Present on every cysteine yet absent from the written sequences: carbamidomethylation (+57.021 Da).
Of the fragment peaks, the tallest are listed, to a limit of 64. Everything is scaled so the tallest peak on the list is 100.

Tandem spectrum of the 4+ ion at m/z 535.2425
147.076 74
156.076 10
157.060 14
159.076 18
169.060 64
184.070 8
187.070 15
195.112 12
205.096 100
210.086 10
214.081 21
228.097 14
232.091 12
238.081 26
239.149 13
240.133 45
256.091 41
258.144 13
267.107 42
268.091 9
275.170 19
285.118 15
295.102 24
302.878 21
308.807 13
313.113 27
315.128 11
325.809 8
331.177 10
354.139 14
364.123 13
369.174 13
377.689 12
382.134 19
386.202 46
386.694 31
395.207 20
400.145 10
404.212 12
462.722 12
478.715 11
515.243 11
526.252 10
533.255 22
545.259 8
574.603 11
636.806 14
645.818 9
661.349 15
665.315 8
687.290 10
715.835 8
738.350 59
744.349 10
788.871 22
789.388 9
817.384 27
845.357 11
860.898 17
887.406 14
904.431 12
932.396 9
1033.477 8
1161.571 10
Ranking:
1. EGSGSSGTGEQKEDQKEEKQ, 0.99
Modified residues: none
Formula: C83H136N26O40
Monoisotopic mass: 2136.9407 Da
Mass error: +0.1 ppm
Explained intensity: 56%
Bonds covered: 14 of 19
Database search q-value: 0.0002
Protein match: Stress-70 protein, mitochondrial (Hspa9, P38647)
Order not shown by the fragments: E1-G2, S3-S5, G9-Q11
Matched peaks:
147.076,y(1)
275.170,y(2)
404.212,y(3)
533.255,y(4)
661.349,y(5)
331.177,y(5)++
395.207,y(6)++
904.431,y(7)
1033.477,y(8)
1161.571,y(9)
738.350,y(12)++
788.871,y(13)++
526.252,y(13)+++
817.384,y(14)++
545.259,y(14)+++
860.898,y(15)++
187.070,b(2)
932.396,b(18)++
258.144,y(2)-NH3
386.202,y(3)-H2O
515.243,y(4)-H2O
386.694,y(6)-NH3++
887.406,y(7)-NH3
636.806,y(10)-NH3++
169.060,b(2)-H2O
256.091,b(3)-H2O
313.113,b(4)-H2O
400.145,b(5)-H2O
159.076,a(2)
214.081,internal-SGS-H2O
232.091,internal-SGS
315.128,internal-GEQ

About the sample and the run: Species of origin: Mus musculus. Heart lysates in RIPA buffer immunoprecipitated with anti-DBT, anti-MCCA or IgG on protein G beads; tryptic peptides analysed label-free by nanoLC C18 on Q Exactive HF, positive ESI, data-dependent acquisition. Conditions of this sample: genotype: wild type; treatment: anti-DBT antibody pull-down. The peptides result from digestion with trypsin. Frag. method: HCD.